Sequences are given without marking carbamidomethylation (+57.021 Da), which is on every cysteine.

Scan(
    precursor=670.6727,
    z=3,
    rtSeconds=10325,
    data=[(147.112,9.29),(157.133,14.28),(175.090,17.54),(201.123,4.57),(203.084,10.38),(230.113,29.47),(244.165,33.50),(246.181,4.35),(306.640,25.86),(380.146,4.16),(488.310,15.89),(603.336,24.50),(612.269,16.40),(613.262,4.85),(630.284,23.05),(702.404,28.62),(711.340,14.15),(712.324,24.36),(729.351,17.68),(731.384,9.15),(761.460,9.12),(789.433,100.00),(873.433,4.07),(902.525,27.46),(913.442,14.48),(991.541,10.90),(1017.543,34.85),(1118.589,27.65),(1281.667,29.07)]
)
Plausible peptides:
- TQANNTVYTDLSVDELVK (99%)
Modifications: none
Molecular formula: C86H140N22O33
Error: +0.5 ppm
Share of listed intensity explained: 75%
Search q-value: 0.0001
From protein: Phosphoenolpyruvate carboxykinase (ATP) (pckA, A5VX32)
Residues whose order the peaks leave open: T1-Q2, A3-T6, E15-L16
Labelled peaks: 147.112 = y1, 246.181 = y2, 488.310 = y4, 603.336 = y5, 702.404 = y6, 789.433 = y7, 902.525 = y8, 1017.543 = y9, 1118.589 = y10, 1281.667 = y11, 230.113 = b2, 630.284 = b6, 729.351 = b7, 612.269 = b6-18, 613.262 = b6-17, 711.340 = b7-18, 712.324 = b7-17, 201.123 = internal TV, 380.146 = internal YTD

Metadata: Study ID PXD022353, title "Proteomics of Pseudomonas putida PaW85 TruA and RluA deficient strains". Taxon: Pseudomonas putida KT2440. Sample details: strain: PaW85 (KT2440 isogenic); material: whole cells; genotype: truA deletion; medium: M9 glucose + casamino acids; time: mid-log phase. enzyme=trypsin. MS instrument: LTQ Orbitrap XL.